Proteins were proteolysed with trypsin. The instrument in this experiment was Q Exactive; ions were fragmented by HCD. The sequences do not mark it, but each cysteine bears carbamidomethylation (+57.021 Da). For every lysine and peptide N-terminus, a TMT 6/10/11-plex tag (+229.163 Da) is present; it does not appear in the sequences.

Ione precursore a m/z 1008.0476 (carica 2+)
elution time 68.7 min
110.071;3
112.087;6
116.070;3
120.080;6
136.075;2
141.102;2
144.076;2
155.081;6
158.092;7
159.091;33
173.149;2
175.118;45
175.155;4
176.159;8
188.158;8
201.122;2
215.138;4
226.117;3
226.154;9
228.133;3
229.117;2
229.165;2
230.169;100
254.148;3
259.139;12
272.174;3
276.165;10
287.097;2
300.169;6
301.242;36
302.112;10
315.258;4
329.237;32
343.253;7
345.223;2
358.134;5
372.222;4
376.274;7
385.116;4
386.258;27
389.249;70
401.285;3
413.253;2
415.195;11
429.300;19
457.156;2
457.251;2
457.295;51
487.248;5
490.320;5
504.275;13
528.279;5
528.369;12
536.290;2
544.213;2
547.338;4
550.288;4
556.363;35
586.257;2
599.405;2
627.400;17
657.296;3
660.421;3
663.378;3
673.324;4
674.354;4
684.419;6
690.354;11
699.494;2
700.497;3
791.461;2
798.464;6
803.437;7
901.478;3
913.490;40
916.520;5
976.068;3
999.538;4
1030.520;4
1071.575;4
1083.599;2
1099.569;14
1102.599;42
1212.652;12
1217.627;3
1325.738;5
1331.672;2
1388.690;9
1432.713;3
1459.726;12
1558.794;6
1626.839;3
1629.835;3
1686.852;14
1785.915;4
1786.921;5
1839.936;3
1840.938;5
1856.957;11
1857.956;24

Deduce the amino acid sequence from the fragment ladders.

With a charge of 2+, the precursor at m/z 1008.0476 amounts to 2014.081 Da as a neutral molecule.

y ladder, read from the C-terminal end, beginning with water plus a proton (19.018):
y1 175.118: +156.100 = R
y2 276.165: +101.047 = T
y3 389.249: +113.084 = L/I
y4 504.275: +115.026 = D
y5 690.354: +186.079 = W
y6 803.437: +113.083 = L/I
y7 916.520: +113.083 = L/I
y8 1102.599: +186.079 = W
y9 1217.627: +115.028 = D
y10 1331.672: +114.045 = N
y11 1388.690: +57.018 = G
y12 1459.726: +71.036 = A
y13 1558.794: +99.068 = V
y14 1629.835: +71.041 = A
y15 1686.852: +57.017 = G
The last y ion falls 328.24 short of MH+, which corresponds to V with the terminal +229.16

b ladder, read from the N-terminal end, beginning with a proton (1.007):
b1 329.237: +328.230 = V with the terminal +229.16
b2 386.258: +57.021 = G
b3 457.295: +71.037 = A
b4 556.363: +99.068 = V
b5 627.400: +71.037 = A
b6 684.419: +57.019 = G
b7 798.464: +114.045 = N
b8 913.490: +115.026 = D
b9 1099.569: +186.079 = W
b10 1212.652: +113.083 = L/I
b11 1325.738: +113.086 = L/I
b13 1626.839: +301.101 = a mass that would fit D + W
Step from the final b ion to the whole peptide (MH+ - H2O): 370.24 = a gap, left open

Record: peptide VGAVAGNDWLIWDITR, matched; mass 2014.084 Da, calculated. The ladders do not distinguish L from I.

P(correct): 99%
Assigned peaks:
112.09	imm(R-NH3)
158.09	y1-NH3+
159.09	imm(W)
175.12	y1+
201.12	DI-CO internal
215.14	IT internal
228.13	GAV internal
229.12	DI internal
230.17	cleaved tag
259.14	y2-NH3+
272.17	WL-CO internal
276.17	y2+
287.10	GND internal
300.17	WL internal
301.24	a1+
302.11	DW internal
329.24	b1+
358.13	AGND internal
372.22	y3-NH3+
386.26	b2+
389.25	y3+
413.25	WLI internal
415.20	DWL internal
429.30	a3+
457.30	b3+
487.25	y4-NH3+
504.28	y4+
528.28	DWLI internal
528.37	a4+
556.36	b4+
599.41	a5+
627.40	b5+
673.32	y5-NH3+
684.42	b6+
690.35	y5+
798.46	b7+
803.44	y6+
913.49	b8+
916.52	y7+
999.54	p-NH3++
1071.58	a9+
1099.57	b9+
1102.60	y8+
1212.65	b10+
1217.63	y9+
1325.74	b11+
1331.67	y10+
1388.69	y11+
1459.73	y12+
1558.79	y13+
1626.84	b13+
1629.84	y14+
1686.85	y15+